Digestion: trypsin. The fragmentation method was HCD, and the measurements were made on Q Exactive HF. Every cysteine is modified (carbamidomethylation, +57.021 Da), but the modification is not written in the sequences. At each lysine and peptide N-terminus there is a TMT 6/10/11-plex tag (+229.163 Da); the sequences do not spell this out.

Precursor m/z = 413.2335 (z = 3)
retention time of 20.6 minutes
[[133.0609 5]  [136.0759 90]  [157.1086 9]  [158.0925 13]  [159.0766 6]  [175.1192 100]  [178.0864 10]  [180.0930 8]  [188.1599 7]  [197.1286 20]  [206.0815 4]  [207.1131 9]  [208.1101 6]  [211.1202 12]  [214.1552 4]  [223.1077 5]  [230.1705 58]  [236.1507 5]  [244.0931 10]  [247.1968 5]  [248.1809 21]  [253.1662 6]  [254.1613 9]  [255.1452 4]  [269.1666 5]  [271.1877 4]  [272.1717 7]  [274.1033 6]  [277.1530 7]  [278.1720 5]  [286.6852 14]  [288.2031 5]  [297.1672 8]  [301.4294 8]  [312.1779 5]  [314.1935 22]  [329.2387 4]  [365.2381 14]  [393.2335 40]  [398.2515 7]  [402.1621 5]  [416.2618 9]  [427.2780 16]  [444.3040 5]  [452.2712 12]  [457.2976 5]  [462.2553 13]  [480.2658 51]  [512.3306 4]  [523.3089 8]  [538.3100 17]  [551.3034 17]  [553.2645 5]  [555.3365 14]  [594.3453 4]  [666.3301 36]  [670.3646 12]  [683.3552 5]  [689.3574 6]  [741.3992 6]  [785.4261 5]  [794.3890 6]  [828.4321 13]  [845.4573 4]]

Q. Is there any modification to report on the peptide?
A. No, none to report.

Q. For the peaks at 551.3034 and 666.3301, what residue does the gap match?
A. The difference is 115.0267, which corresponds to aspartate (D), residue mass 115.0269.

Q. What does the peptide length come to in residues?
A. 8 residues.

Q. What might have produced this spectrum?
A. YSADQIRR
Probability correct: 99%
Close rivals: n/a

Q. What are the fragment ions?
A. 175.1192 -> y1, 136.0759 -> imm Y, 230.1705 -> whole tag, 480.2658 -> b2, 393.2335 -> b1, 666.3301 -> b4, 314.1935 -> y2-NH3, 551.3034 -> b3, 427.2780 -> y3-NH3, 365.2381 -> a1, 286.6852 -> y4^2, 555.3365 -> y4-NH3, 462.2553 -> b2-H2O, 828.4321 -> y7-NH3, 158.0925 -> y1-NH3, 670.3646 -> y5-NH3, 452.2712 -> a2, 244.0931 -> int(DQ), 157.1086 -> y1-H2O, 523.3089 -> a3, 398.2515 -> int(QIR), 274.1033 -> int(SAD), 794.3890 -> b5, 159.0766 -> int(SA), 741.3992 -> y6-NH3, 402.1621 -> int(SADQ), 278.1720 -> y4-NH3^2, 444.3040 -> y3, 845.4573 -> y7

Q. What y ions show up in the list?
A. y1, y3, y4 and y7.